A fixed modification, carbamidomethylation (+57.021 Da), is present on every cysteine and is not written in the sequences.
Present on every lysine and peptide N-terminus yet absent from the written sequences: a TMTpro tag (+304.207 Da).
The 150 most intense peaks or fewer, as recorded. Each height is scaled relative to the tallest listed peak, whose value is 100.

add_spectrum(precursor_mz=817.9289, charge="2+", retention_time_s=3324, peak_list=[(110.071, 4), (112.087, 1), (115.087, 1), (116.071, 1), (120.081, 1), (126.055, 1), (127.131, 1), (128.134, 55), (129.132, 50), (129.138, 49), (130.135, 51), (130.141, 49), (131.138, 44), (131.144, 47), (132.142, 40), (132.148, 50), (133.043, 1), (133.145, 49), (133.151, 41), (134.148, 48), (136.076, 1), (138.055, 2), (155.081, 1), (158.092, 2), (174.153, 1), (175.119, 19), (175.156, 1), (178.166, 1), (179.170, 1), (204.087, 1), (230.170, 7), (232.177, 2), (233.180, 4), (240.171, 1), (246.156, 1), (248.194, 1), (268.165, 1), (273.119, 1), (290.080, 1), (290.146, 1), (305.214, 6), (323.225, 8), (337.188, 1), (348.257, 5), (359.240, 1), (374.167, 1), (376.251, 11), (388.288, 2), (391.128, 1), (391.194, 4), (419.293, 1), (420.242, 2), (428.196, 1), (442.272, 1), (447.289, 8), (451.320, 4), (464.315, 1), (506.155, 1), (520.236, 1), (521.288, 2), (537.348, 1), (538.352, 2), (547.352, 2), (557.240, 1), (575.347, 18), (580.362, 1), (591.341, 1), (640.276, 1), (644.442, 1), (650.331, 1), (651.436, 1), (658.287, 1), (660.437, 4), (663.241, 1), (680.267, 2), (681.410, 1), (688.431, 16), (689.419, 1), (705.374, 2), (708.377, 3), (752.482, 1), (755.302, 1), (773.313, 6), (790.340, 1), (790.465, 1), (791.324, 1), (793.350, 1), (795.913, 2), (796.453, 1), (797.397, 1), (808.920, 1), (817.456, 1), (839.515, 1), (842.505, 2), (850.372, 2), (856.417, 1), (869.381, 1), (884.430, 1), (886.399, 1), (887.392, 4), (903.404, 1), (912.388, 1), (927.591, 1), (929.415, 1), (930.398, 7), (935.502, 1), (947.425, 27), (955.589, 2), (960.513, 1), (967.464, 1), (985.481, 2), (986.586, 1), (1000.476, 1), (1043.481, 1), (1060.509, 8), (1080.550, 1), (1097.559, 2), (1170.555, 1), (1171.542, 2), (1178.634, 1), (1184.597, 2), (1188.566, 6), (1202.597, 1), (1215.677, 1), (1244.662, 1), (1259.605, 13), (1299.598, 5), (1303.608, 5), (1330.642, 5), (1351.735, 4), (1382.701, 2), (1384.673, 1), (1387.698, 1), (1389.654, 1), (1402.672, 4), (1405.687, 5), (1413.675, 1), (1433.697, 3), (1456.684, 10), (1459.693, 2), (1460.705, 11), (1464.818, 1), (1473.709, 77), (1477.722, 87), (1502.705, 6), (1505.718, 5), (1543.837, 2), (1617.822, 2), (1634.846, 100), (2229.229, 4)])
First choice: AAQLPGLCETDR
ID confidence: very strong, 99%
Modifications: only the fixed ones
Chemical formula: C62[13C]7H116N18[15N]2O23S
Calculated monoisotopic mass: 1633.8418 Da
Error: +0.9 ppm
Bond coverage: 11 of 11
Precursor neutral mass: 1633.843 Da
Residues whose order the peaks leave open: none
Ions assigned: 112.087 imm. R-NH3, 127.131 reporter, 128.134 reporter, 129.132 reporter, 129.138 reporter, 130.135 reporter, 130.141 reporter, 131.138 reporter, 131.144 reporter, 132.142 reporter, 132.148 reporter, 133.043 imm. C(cam), 133.145 reporter, 133.151 reporter, 134.148 reporter, 158.092 y1-NH3, 175.119 y1, 268.165 internal-LPG, 273.119 y2-NH3, 290.146 y2, 305.214 intact tag, 348.257 a1, 374.167 y3-NH3, 376.251 b1, 391.128 internal-CET, 391.194 y3, 419.293 a2, 428.196 internal-PGLC, 447.289 b2, 506.155 internal-CETD, 520.236 y4, 547.352 a3, 557.240 internal-PGLCE, 575.347 b3, 658.287 internal-PGLCET, 660.437 a4, 663.241 y5-NH3, 680.267 y5, 688.431 b4, 793.350 y6, 808.920 precursor-H2O^2, 842.505 b6, 850.372 y7, 927.591 a7, 929.415 y8-H2O, 930.398 y8-NH3, 947.425 y8, 955.589 b7, 1043.481 y9-NH3, 1060.509 y9, 1170.555 y10-H2O, 1171.542 y10-NH3, 1188.566 y10, 1244.662 b9, 1259.605 y11, 1634.846 precursor

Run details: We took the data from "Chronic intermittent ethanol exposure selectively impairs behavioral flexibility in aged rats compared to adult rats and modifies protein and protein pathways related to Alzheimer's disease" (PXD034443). In terms of species, the sample is from Rattus norvegicus. The sample: material: hippocampus; time: aged (70 weeks old at start); tmt mix: ethanol gavage and water gavage rats; fraction: 22. Enzyme used for proteolysis: trypsin. Run on Q Exactive HF.